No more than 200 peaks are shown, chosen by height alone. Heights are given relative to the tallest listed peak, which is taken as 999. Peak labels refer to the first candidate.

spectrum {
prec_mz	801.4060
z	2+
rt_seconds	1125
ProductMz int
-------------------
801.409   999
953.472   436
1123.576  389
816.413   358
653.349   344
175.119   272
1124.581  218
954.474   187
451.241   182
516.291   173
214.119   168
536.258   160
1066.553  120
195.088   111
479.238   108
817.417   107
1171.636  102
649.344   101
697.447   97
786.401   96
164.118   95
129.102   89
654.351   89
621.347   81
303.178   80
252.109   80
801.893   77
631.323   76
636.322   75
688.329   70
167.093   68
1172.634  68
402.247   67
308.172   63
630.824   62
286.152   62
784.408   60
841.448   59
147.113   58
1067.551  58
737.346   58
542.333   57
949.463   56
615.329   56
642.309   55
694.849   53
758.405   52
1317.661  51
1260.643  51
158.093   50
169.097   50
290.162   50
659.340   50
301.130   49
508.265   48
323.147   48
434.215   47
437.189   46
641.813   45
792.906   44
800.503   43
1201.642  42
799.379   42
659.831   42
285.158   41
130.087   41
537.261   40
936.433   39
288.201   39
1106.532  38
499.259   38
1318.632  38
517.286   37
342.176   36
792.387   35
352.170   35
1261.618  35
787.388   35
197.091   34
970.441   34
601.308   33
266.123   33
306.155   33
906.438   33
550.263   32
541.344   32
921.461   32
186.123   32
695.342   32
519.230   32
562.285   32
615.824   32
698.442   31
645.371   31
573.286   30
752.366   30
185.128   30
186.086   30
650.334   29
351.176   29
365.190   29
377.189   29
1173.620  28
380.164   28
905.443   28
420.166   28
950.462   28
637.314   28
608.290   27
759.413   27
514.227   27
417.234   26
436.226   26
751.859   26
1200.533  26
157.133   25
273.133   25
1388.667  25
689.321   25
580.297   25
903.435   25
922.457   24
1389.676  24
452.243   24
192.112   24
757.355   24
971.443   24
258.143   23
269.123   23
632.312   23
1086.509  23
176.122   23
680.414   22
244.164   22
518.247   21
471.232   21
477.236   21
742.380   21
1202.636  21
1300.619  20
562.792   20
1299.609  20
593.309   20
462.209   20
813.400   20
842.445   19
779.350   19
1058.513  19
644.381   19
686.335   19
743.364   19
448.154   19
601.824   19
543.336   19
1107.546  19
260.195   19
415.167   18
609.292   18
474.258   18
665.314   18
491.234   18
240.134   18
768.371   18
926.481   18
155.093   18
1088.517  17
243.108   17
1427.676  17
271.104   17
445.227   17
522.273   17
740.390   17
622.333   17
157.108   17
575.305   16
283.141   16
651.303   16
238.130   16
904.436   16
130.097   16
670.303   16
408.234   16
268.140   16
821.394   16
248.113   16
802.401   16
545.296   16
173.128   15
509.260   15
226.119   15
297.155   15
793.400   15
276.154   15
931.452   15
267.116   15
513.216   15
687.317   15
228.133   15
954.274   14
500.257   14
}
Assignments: {"175.119": "y1 +R", "303.178": "y2 +Q", "402.247": "y3 +V", "516.291": "y4 +N", "653.349": "y5 +H", "816.413": "y6 +Y", "953.472": "y7 +H", "477.236": "y7++", "1066.553": "y8 +L", "1123.576": "y9 +G", "562.285": "y9++", "1260.643": "y10 +H", "630.824": "y10++", "1317.661": "y11 +G", "659.340": "y11++", "694.849": "y12++ +A", "214.119": "b2 +VN", "285.158": "b3 +A", "342.176": "b4 +G", "479.238": "b5 +H", "536.258": "b6 +G", "649.344": "b7 +L", "786.401": "b8 +H", "949.463": "b9 +Y", "157.108": "y1-H2O", "158.093": "y1-NH3", "286.152": "y2-NH3", "499.259": "y4-NH3", "636.322": "y5-NH3", "799.379": "y6-NH3", "936.433": "y7-NH3", "1300.619": "y11-NH3", "686.335": "y12-NH3++", "743.364": "y13-NH3++", "197.091": "b2-NH3", "462.209": "b5-NH3", "518.247": "b6-H2O", "519.230": "b6-NH3", "632.312": "b7-NH3", "931.452": "b9-H2O", "641.813": "b12-NH3++", "186.123": "a2", "451.241": "a5", "508.265": "a6", "621.347": "a7", "758.405": "a8", "801.409": "p++", "167.093": "GH-CO internal", "186.086": "NA internal", "195.088": "GH internal", "228.133": "VQ internal", "243.108": "NAG internal", "252.109": "HN internal", "266.123": "AGH internal", "273.133": "HY-CO internal", "301.130": "HY internal", "308.172": "HGL internal", "323.147": "AGHG internal", "351.176": "HNV internal", "471.232": "GLHY internal", "176.122": "y1 iso1", "452.243": "a5 iso1", "537.261": "b6 iso1", "631.323": "y10++ iso1", "642.309": "b12-NH3++ iso1", "654.351": "y5 iso1", "759.413": "a8 iso1", "817.417": "y6 iso1", "950.462": "b9 iso1", "954.474": "y7 iso1", "1067.551": "y8 iso1", "1124.581": "y9 iso1"}
Proposed peptides:
- VNAGHGLHYHNVQR	confident
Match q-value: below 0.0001 | Protein's organism: Proteus mirabilis | Precursor neutral mass: 1600.797 Da

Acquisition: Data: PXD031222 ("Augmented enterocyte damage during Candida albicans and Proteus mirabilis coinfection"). Organisms in this study: Candida albicans and Proteus mirabilis HI4320. The sample: strain: HI4320; medium: KBM cell culture medium; treatment: none (unconditioned medium); time: 5 h. Digested with trypsin. The measurements were made on Q Exactive HF.